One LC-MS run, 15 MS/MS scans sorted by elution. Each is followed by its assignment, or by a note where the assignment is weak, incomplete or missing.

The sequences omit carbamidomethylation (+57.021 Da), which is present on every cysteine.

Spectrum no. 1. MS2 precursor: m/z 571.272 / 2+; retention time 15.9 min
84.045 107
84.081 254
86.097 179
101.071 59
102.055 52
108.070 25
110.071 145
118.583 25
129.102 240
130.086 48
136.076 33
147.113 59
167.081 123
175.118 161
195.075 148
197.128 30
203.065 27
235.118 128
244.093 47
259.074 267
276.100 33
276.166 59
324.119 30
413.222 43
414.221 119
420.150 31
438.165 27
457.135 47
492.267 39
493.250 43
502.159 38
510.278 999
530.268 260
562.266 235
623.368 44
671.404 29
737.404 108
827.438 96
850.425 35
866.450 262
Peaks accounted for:
175.12: y1
276.17: y2
413.22: y3
510.28: y4
623.37: y5
737.40: y6
866.45: y7
276.10: b2
492.27: y4-H2O
493.25: y4-NH3
259.07: b2-NH3
502.16: b4-NH3
101.07: a1
562.27: precursor-H2O^2
235.12: internal PH
244.09: internal EN
84.05: imm(E-H2O)
86.10: imm(L/I)
102.06: imm(E)
110.07: imm(H)
Candidate: QM(+15.99)ENIPHTR, 0.99
Calculated mass: 1140.5346 Da

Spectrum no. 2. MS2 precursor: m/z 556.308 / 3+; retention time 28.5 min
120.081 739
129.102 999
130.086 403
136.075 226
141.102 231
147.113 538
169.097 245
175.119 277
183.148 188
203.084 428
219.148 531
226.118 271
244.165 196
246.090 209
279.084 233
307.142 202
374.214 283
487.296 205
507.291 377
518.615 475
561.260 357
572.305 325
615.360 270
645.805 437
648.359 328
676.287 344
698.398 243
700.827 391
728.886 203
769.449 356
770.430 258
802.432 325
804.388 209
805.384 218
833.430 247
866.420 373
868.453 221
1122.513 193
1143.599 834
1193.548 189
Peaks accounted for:
147.11: y1
1143.60: y10
572.31: y10^2
728.89: y13^2
518.62: y14^3
129.10: y1-H2O
130.09: y1-NH3
507.29: b5-NH3
183.15: a2
Candidate: LPANKPIEDRDTVAK, 0.60
Further peaks fit a co-eluting peptide: M(+15.99)MAM(+15.99)QIAGAR (2+), giving y1 175.12, b2 279.08, y4 374.21, y5 487.30, y6 615.36, y8 833.43

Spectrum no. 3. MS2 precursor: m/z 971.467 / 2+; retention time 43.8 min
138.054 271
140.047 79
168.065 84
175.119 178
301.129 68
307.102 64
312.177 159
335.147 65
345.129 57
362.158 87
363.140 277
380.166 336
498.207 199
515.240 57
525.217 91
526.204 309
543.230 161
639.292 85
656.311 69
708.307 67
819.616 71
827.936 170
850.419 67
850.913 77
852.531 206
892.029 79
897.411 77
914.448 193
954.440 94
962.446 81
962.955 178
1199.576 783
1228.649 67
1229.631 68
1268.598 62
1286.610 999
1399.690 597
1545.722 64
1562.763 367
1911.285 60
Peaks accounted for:
175.12: y1
312.18: y2
914.45: y7
1199.58: y10
1286.61: y11
1399.69: y12
1562.76: y13
850.42: y14^2
380.17: b3
543.23: b4
656.31: b5
897.41: y7-NH3
1268.60: y11-H2O
1545.72: y13-NH3
362.16: b3-H2O
363.14: b3-NH3
525.22: b4-H2O
526.20: b4-NH3
639.29: b5-NH3
962.45: precursor-H2O^2
962.96: precursor-NH3^2
301.13: internal HY
850.91: y14^2+i
Candidate: QNHYISPTSPVNYEHR, 0.99
Calculated mass: 1940.9129 Da

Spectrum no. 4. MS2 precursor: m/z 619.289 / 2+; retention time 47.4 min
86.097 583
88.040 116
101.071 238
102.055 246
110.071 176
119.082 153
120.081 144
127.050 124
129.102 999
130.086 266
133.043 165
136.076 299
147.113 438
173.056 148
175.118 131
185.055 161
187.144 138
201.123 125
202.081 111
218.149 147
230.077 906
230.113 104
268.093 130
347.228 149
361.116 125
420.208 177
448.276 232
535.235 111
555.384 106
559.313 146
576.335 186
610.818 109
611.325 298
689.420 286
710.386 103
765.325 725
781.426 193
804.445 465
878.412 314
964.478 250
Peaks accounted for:
147.11: y1
347.23: y3
448.28: y4
576.34: y5
689.42: y6
804.45: y7
964.48: y8
173.06: b2
129.10: y1-H2O
130.09: y1-NH3
559.31: y5-NH3
86.10: imm(L/I)
88.04: imm(D)
101.07: imm(Q)
133.04: imm(C(cam))
Candidate: GDTCDIQTSIK, 0.99
Calculated mass: 1236.5656 Da
Further peaks fit a co-eluting peptide: DNMITEDSDAK (2+), giving y2 218.15, b2 230.08, b3 361.12, y4 420.21, y5 535.24, y7 765.33, y8 878.41

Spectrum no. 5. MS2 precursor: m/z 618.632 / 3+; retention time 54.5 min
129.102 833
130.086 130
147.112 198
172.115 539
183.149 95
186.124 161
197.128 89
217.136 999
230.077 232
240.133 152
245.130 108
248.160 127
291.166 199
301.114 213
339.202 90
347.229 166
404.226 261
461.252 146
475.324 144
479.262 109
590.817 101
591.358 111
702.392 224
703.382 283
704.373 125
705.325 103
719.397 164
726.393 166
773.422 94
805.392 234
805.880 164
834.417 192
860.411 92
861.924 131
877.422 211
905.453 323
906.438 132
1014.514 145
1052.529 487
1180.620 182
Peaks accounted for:
147.11: y1
347.23: y3
475.32: y4
719.40: y6
834.42: y7
905.45: y8
1052.53: y9
1180.62: y10
590.82: y10^2
805.39: y14^2
861.92: y15^2
245.13: b2
129.10: y1-H2O
130.09: y1-NH3
217.14: a2
230.08: internal ND
301.11: internal NDA
Candidate: MINDAEKFADEDKTVK, 0.90
Calculated mass: 1852.8877 Da

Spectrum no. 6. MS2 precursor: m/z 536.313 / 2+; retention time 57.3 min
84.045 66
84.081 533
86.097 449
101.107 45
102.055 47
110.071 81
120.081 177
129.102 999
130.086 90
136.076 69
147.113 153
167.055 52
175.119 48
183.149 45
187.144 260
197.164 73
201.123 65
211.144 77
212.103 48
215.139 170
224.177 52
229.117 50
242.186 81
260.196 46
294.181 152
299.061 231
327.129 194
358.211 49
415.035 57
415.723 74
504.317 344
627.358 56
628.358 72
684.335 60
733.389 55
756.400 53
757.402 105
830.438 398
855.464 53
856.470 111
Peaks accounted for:
147.11: y1
294.18: y2
504.32: y4
733.39: y6
830.44: y7
415.72: y7^2
242.19: b2
129.10: y1-H2O
130.09: y1-NH3
224.18: b2-H2O
101.11: a1
327.13: internal PND
358.21: internal PLF
684.34: internal PNDPLF
84.08: imm(K-NH3)
86.10: imm(L/I)
120.08: imm(F)
Candidate: KLPNDPLFK, 0.99
Calculated mass: 1070.6124 Da

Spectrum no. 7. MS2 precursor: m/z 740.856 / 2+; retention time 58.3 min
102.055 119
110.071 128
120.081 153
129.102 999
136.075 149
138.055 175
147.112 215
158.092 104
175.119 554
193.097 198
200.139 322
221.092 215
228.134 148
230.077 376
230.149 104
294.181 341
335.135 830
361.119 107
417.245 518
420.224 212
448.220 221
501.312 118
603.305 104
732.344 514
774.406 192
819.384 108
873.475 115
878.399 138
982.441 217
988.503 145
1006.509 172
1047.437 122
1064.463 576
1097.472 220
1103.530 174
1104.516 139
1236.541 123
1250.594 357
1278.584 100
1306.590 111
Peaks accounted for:
175.12: y1
417.25: y3
603.31: y5
732.34: y6
819.38: y7
982.44: y8
1097.47: y9
228.13: b2
878.40: b7
1064.46: b9
1306.59: b11
158.09: y1-NH3
1236.54: y10-NH3
1047.44: b9-NH3
200.14: a2
102.06: imm(E)
136.08: imm(Y)
Candidate: NIRDYSEADLER, 0.99
Calculated mass: 1479.6954 Da
Further peaks fit a co-eluting peptide: TKFDDVASDQVVR (2+), giving b2 230.15, y4 501.31, y7 774.41, y8 873.48, y9 988.50, y10 1103.53, y11 1250.59

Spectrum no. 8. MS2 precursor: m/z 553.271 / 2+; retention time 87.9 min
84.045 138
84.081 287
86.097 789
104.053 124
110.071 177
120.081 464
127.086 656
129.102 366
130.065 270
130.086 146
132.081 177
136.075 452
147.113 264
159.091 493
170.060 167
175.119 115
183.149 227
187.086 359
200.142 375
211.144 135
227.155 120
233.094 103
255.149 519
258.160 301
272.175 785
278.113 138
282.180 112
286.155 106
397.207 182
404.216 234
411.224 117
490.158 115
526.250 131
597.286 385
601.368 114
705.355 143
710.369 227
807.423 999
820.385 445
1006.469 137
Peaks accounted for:
147.11: y1
705.36: y6
820.39: y7
1006.47: y8
286.16: b2
129.10: y1-H2O
130.09: y1-NH3
258.16: a2
490.16: internal DMEN
84.05: imm(E-H2O)
84.08: imm(K-NH3)
86.10: imm(L/I)
104.05: imm(M)
159.09: imm(W)
Candidate: VWDMENLAK, 0.99
Calculated mass: 1104.5274 Da

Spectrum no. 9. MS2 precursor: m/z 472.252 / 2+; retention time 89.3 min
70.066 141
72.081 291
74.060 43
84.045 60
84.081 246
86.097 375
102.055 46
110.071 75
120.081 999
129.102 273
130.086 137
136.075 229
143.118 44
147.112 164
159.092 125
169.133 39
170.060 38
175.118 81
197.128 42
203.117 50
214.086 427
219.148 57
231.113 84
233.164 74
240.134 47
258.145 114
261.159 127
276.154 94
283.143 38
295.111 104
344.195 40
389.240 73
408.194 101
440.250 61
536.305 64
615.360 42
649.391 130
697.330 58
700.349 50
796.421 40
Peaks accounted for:
147.11: y1
276.15: y2
389.24: y3
536.31: y4
649.39: y5
796.42: y6
295.11: b2
408.19: b3
129.10: y1-H2O
130.09: y1-NH3
258.15: y2-H2O
231.11: b2-CH4SO
344.20: b3-CH4SO
440.25: precursor-CH4SO^2
233.16: internal LF-CO
261.16: internal LF
84.05: imm(E-H2O)
84.08: imm(K-NH3)
86.10: imm(L/I)
102.06: imm(E)
120.08: imm(F)
Candidate: FM(+15.99)LFIEK, 0.99
Calculated mass: 942.4885 Da

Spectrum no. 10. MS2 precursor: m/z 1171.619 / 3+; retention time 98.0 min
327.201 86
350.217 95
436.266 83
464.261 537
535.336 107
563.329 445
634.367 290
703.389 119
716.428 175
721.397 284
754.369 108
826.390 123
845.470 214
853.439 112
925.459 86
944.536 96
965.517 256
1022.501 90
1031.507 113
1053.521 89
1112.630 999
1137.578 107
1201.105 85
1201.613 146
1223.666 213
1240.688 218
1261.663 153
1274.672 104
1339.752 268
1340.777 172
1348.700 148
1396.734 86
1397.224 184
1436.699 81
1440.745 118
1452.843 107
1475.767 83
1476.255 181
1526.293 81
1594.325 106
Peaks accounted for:
716.43: y7
845.47: y8
944.54: y9
1112.63: y11
1240.69: y12
1339.75: y13
1452.84: y14
1274.67: y24^2
1396.73: y26^2
1475.77: y28^2
327.20: b3
464.26: b4
563.33: b5
634.37: b6
721.40: b7
965.52: b9
1261.66: b12
1348.70: b13
1201.11: b22^2
1223.67: y12-NH3
703.39: b7-H2O
1022.50: b19-NH3^2
436.27: a4
535.34: a5
350.22: internal VIH
1201.61: b22^2+i
1397.22: y26^2+i
Candidate: NVIHVASPFPAQSPKDENEIVQPAVEGTQAVLK, 0.90
Calculated mass: 3511.8311 Da

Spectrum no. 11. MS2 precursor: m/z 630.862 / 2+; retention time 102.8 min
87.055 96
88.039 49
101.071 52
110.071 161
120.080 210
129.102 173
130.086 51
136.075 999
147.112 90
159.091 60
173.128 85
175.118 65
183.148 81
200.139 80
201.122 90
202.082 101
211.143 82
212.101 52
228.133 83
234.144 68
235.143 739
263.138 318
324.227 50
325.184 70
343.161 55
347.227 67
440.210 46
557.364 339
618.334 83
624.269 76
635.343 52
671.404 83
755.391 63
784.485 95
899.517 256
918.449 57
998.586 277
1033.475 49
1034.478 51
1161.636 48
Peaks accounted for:
147.11: y1
234.14: y2
347.23: y3
557.36: y5
671.40: y6
784.49: y7
899.52: y8
998.59: y9
1161.64: y10
263.14: b2
129.10: y1-H2O
130.09: y1-NH3
235.14: a2
173.13: internal LS-CO
183.15: internal PL-CO
200.14: internal LN-CO
201.12: internal LS
211.14: internal PL
212.10: internal NP
228.13: internal LN
324.23: internal PLL
325.18: internal LNP
343.16: internal DLN
440.21: internal DLNP
87.06: imm(N)
88.04: imm(D)
136.08: imm(Y)
Candidate: VYVDLNPLLSK, 0.99
Calculated mass: 1259.7125 Da

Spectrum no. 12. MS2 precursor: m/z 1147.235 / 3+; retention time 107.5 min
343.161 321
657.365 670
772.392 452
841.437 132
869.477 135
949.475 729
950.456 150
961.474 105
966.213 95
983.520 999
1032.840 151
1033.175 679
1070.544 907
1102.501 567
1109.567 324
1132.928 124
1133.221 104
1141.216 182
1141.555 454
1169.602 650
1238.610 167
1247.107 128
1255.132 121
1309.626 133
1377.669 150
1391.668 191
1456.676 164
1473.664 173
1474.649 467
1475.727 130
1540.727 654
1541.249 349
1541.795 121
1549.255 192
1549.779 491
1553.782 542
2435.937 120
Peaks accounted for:
657.37: y6
772.39: y7
1102.50: y10
1474.65: y13
1549.26: y27^2
1033.18: y27^3
343.16: b3
983.52: b17^2
1169.60: b20^2
1541.25: b27^2
1247.11: y22-NH3^2
1377.67: y24-H2O^2
1540.73: y27-NH3^2
1141.22: precursor-H2O^3
1141.56: precursor-NH3^3
Candidate: NDLPEVVYLTSIRPRPDEQDNTDDVQASPR, 0.60

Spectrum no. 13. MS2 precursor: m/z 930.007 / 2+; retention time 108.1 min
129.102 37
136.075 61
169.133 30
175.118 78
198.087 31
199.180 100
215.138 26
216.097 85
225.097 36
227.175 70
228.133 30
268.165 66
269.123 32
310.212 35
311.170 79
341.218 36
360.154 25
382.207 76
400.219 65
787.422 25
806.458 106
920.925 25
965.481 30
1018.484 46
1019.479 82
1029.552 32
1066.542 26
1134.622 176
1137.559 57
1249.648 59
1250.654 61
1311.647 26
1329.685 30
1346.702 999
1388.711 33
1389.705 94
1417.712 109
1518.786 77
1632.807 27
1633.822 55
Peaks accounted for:
175.12: y1
1134.62: y9
1249.65: y10
1346.70: y11
1518.79: y13
227.18: b2
341.22: b3
1329.69: y11-NH3
199.18: a2
198.09: internal NT-H2O
216.10: internal NT
228.13: internal LN
400.22: internal LNTA
136.08: imm(Y)
1250.65: y10+i
Candidate: ILNTAPDTNIYNLIQR, 0.90
Calculated mass: 1857.9949 Da

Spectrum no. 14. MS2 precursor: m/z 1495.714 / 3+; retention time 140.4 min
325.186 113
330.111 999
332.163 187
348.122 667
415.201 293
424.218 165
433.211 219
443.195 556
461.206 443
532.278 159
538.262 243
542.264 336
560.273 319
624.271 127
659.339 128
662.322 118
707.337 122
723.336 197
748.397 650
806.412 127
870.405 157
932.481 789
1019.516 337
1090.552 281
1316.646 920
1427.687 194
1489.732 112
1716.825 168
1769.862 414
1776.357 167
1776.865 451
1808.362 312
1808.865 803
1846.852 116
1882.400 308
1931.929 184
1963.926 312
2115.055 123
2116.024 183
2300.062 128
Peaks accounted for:
424.22: y4
538.26: y5
748.40: y7
932.48: y9
1019.52: y10
1090.55: y11
1316.65: y13
1769.86: y17
1808.36: y33^2
348.12: b3
461.21: b4
560.27: b5
723.34: b6
870.41: b7
1427.69: y14-NH3
1776.36: y33-CH4SO^2
330.11: b3-H2O
443.20: b4-H2O
542.26: b5-H2O
659.34: b6-CH4SO
806.41: b7-CH4SO
433.21: a4
532.28: a5
325.19: internal VQP
332.16: internal M(+15.99)AL
1776.87: y33-CH4SO^2+i
1808.87: y33^2+i
Candidate: EM(+15.99)ALVYFPSPEIDIDRPAM(+15.99)YPFTPEVQPEASPSPLNYGGK, 0.90
Calculated mass: 4484.1232 Da

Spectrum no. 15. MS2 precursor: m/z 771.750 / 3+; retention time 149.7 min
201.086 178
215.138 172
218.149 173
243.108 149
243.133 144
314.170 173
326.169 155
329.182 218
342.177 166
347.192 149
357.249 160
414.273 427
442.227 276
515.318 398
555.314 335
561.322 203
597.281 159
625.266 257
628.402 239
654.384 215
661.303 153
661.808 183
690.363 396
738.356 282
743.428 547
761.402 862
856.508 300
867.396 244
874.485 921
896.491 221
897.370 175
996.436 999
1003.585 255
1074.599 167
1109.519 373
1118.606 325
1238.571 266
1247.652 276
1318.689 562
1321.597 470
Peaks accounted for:
357.25: y3
414.27: y4
515.32: y5
628.40: y6
743.43: y7
856.51: y8
1003.59: y9
1118.61: y10
1247.65: y11
1318.69: y12
442.23: b4
555.31: b5
654.38: b6
896.49: b8
314.17: internal EAL
342.18: internal VNQ
Candidate: IQEALVNQVAEDFIDITGPLK, 0.98
Calculated mass: 2312.2264 Da

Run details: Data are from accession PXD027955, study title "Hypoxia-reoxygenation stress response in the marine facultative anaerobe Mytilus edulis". The material is from Mytilus edulis. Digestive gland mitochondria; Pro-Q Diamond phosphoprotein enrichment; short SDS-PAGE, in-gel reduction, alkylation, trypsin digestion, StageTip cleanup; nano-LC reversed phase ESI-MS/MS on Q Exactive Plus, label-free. Recorded for this sample: material: digestive gland mitochondria; extract: phosphoprotein enrichment; treatment: hypoxia-reoxygenation (10 min anoxia, 15 min reoxygenation). Digested with trypsin.